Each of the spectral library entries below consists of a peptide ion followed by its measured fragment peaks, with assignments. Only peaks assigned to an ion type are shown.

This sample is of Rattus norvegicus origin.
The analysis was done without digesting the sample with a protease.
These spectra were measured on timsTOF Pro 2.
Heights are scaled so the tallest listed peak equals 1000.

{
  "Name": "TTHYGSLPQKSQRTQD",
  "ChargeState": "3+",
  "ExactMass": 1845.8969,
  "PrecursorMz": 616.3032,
  "peaks": {"340.16": [15, "b3"], "503.22": [12, "b4"], "582.62": [19, "y15+++"], "734.34": [83, "y6"], "742.35": [40, "b7-H2O"], "760.35": [33, "b7"], "862.43": [48, "y7"], "985.47": [16, "b9"], "990.49": [12, "y8"], "1087.54": [66, "y9"], "1507.74": [96, "y13"], "1627.77": [32, "y14-NH3"], "1644.80": [305, "y14"], "1846.89": [1000, "p"]}
}
Reliability: 99%